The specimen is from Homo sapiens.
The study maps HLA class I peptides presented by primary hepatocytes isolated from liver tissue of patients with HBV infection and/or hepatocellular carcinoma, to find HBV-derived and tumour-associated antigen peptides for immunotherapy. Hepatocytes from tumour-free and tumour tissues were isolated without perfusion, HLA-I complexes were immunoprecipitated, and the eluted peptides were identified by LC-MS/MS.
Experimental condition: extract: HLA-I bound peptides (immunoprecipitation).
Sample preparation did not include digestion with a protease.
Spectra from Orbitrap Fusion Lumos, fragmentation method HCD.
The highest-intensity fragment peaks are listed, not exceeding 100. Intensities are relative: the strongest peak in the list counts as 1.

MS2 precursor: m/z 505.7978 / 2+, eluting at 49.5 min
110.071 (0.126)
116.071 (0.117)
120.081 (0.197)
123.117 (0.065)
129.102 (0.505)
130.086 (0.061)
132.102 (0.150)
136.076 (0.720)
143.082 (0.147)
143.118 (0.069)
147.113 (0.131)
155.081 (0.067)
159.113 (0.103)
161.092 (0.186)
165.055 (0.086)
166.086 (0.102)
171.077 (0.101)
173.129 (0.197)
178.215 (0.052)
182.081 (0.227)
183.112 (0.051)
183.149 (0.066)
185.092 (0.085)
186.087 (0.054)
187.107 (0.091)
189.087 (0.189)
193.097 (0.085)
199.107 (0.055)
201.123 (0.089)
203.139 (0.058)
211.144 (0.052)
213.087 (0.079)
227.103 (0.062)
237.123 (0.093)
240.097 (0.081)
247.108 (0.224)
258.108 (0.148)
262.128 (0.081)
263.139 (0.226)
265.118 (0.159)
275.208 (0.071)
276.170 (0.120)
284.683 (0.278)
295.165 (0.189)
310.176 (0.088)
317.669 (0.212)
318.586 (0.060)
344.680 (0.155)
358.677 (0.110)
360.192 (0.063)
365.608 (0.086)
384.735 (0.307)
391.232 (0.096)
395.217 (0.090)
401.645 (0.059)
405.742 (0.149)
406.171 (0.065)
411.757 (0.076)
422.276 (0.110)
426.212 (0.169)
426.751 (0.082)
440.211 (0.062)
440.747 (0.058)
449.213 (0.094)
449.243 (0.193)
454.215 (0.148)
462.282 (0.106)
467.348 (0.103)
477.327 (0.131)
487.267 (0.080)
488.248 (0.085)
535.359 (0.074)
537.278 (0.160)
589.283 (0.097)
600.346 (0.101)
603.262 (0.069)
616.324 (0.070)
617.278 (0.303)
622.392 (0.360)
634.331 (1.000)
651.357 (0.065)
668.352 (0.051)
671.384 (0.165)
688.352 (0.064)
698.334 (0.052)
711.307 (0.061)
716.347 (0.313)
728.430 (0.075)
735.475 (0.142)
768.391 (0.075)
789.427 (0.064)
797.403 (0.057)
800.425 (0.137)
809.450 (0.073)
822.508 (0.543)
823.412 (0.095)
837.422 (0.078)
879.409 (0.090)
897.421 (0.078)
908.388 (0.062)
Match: STSISIFKK 99%
Modifications: none | Matched intensity: 22% | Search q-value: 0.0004 | Order not shown by the fragments: none
Peaks accounted for: 822.508 -> y(7), 129.102 -> y(1)-H2O, 622.392 -> y(5), 120.081 -> immonium F, 189.087 -> b(2), 161.092 -> a(2), 258.108 -> b(3)-H2O, 735.475 -> y(6), 147.113 -> y(1), 422.276 -> y(3), 462.282 -> y(8) 2+, 171.077 -> b(2)-H2O, 411.757 -> y(7) 2+, 535.359 -> y(4), 275.208 -> y(2), 130.086 -> y(1)-NH3